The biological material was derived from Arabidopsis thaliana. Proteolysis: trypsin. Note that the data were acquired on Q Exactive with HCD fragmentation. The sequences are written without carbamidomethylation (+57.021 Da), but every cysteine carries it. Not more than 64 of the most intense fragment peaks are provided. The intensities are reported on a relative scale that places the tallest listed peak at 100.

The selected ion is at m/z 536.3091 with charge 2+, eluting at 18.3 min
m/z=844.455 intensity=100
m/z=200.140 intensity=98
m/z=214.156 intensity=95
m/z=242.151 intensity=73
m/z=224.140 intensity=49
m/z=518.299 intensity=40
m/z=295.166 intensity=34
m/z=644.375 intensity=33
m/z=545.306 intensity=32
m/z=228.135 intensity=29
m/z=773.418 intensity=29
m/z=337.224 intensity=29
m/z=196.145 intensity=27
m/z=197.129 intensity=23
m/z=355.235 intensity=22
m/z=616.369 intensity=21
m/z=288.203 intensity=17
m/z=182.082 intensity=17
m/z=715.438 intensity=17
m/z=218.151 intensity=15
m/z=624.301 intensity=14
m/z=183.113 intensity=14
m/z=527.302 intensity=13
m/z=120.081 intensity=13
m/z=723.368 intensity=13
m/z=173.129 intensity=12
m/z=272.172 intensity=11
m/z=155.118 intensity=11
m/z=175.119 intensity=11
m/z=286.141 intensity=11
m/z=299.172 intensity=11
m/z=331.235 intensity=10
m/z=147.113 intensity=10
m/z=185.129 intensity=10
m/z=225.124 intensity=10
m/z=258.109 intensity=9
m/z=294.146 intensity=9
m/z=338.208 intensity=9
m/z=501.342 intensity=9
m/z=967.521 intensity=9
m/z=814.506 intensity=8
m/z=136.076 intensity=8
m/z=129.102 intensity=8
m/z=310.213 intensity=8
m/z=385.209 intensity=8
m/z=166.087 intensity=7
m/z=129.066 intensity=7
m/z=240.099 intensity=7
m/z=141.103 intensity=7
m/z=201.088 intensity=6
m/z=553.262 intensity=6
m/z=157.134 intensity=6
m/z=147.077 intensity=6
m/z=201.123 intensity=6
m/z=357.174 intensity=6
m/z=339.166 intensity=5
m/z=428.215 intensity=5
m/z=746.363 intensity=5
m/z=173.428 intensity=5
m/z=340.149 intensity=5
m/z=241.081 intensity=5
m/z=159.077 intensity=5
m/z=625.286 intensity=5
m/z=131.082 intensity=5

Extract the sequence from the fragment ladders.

The 2+ precursor ion, m/z 536.3091, has neutral mass 1070.604 Da.

y ladder, read from the C-terminal end, beginning with water plus a proton (19.018):
y1 147.113: +128.095 = K
y2 218.151: +71.038 = A
y3 331.235: +113.084 = L/I
y5 501.342: +170.107 = possibly A + V, or G + L/I (order not shown)
y6 616.369: +115.027 = D
y7 715.438: +99.069 = V
y8 814.506: +99.068 = V
Whole peptide (MH+) minus the last y ion: 257.10 = possibly A + W, or E + Q (order not shown)

b ions in order from the N-terminus, measured from a proton (1.007):
b2 258.109: +257.102 = possibly A + W, or C(+57.02) + P, or E + Q (order not shown)
b3 357.174: +99.065 = V

That gives [gap 257.102]VVD[gap 170.107]LAK; these steps do not settle the rest. Each L may be isoleucine.

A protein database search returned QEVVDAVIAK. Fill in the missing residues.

257.102: QE, 257.101 by calculation
170.107: AV, 170.106 by calculation
Calculated mass 1070.597 Da; observed 1070.604 Da.

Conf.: near certain
Annotated peaks: 200.140 [y2-18], 616.369 [y6], 715.438 [y7], 218.151 [y2], 624.301 [b6-18], 527.302 [parent-18^2], 723.368 [b7-18], 331.235 [y3], 147.113 [y1], 258.109 [b2], 501.342 [y5], 814.506 [y8], 129.102 [y1-18], 240.099 [b2-18], 553.262 [b5-18], 201.123 [y2-17], 357.174 [b3], 339.166 [b3-18], 340.149 [b3-17], 241.081 [b2-17], 625.286 [b6-17]